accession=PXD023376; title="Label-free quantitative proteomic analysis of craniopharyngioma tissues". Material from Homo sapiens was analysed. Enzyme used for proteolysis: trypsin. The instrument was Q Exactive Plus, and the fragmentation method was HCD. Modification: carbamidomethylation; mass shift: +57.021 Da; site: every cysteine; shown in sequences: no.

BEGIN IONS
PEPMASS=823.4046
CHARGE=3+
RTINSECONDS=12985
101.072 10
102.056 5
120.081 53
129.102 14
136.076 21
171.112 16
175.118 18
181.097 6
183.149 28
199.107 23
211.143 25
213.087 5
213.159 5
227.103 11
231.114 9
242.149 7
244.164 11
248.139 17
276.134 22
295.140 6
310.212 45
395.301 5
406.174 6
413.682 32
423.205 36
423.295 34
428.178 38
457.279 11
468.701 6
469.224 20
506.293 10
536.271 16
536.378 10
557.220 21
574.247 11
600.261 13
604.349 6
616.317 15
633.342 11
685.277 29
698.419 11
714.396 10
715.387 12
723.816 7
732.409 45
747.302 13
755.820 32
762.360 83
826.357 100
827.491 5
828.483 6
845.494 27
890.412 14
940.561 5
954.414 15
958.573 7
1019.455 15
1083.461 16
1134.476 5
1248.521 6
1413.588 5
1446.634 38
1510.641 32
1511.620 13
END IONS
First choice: QFFPIVIIPTNDEQPEMFM[+15.9949]R
Conf.: good
Modified residues: oxidation on M19
Formula: C113H170N26O32S2
Theoretical neutral mass: 2467.1916 Da
Error: +0.2 ppm
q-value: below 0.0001
From protein: FRAS1-related extracellular matrix protein 2 (FREM2, Q5SZK8)
Neutral mass: 2467.192 Da
Explained peaks: a(1) (101.072), immonium E (102.056), immonium F (120.081), PT-CO internal (171.112), y(1) (175.118), PT-H2O internal (181.097), PI-CO internal (183.149), PT internal (199.107), PI internal (211.143), IV internal (213.159), PE internal (227.103), a(2) (248.139), b(2) (276.134), PIV internal (310.212), b(3)-NH3 (406.174), y(6)++ (413.682), b(3) (423.205), PIVI internal (423.295), PTND internal (428.178), FPIV internal (457.279), y(7)-H2O++ (468.701), y(3) (469.224), PIVII internal (536.378), PTNDE internal (557.220), y(4) (600.261), b(5)-NH3 (616.317), b(5) (633.342), PTNDEQ internal (685.277), b(6)-H2O (714.396), b(6)-NH3 (715.387), y(12)-CH4SO++ (723.816), b(6) (732.409), y(12)-NH3++ (747.302), y(12)++ (755.820), y(6)-CH4SO (762.360), y(6) (826.357), b(7)-H2O (827.491), b(7) (845.494), b(8)-H2O (940.561), y(7) (954.414), b(8) (958.573), y(8) (1083.461), y(11) (1413.588), y(12)-CH4SO (1446.634), y(12) (1510.641)